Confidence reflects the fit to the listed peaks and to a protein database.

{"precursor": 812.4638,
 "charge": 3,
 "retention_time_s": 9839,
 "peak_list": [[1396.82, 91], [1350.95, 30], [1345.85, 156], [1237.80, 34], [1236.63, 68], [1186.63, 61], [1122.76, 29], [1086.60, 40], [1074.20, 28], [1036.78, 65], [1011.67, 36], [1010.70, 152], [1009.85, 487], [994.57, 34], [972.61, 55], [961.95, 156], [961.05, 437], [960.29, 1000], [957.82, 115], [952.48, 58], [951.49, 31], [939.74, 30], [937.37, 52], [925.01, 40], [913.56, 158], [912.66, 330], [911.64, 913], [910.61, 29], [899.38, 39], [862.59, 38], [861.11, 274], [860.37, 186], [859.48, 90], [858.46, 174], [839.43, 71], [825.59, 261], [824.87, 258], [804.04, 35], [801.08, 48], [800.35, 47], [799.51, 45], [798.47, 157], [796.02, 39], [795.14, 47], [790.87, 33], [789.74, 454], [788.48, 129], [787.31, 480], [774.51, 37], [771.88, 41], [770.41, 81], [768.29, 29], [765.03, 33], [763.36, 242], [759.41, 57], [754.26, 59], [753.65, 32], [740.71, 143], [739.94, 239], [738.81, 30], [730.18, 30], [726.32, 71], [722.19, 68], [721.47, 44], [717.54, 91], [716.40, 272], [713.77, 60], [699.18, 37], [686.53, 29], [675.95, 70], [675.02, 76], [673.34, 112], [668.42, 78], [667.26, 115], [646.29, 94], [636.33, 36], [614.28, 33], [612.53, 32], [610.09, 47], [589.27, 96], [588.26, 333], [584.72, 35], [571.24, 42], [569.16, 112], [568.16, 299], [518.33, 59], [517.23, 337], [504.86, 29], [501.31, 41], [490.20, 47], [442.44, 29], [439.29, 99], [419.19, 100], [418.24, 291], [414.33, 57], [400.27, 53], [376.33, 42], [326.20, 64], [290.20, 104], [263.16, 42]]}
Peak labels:
mz,ion
290.20,y_2
414.33,b_2
418.24,y_3
419.19,y_3 isotope
501.31,b_3
517.23,y_4
518.33,y_4 isotope
571.24,y_5-NH3
588.26,y_5
589.27,y_5 isotope
716.40,y_6
717.54,y_6 isotope
739.94,b_12++
763.36,y_14++
770.41,y_7-NH3
787.31,y_7
788.48,y_7 isotope
789.74,b_13++
798.47,b_6
799.51,b_6 isotope
824.87,b_14++
858.46,y_8
859.48,y_8 isotope
860.37,b_15++
911.64,b_7
912.66,b_7 isotope
960.29,b_17++
1009.85,b_18++
1086.60,y_10
Best candidate: (+229.16)-AISPSLIPLDLEVAAQAVQDR, probability 99%
Molecular formula: C105[13C]4H184N27[15N]O34 | Cleavages seen: 13 of 20 | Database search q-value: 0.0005 | Source protein: E3 ubiquitin-protein ligase listerin (PAPYR_2249, A0ABQ8UU07) | Protein's organism: Paratrimastix pyriformis | Observed mass: 2434.370 Da | Residues the ladder does not order: A1-I2, P4-L6, P8-L11, D20-R21

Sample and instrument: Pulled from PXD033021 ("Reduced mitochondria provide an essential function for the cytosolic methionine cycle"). This one is from Paratrimastix pyriformis. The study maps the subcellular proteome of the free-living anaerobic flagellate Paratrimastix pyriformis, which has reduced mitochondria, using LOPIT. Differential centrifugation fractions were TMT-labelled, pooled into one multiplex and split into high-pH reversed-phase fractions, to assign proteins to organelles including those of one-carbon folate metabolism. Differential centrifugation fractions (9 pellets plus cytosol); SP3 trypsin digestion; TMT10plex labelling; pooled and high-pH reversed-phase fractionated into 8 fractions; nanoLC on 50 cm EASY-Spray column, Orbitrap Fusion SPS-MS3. Conditions of this sample: material: cells; tmt channels: differential centrifugation subcellular fractions (LOPIT). Protease for the digest: trypsin. How were the spectra acquired? On Orbitrap Fusion, using CID. The fragment scans are low resolution (about ±0.5 m/z).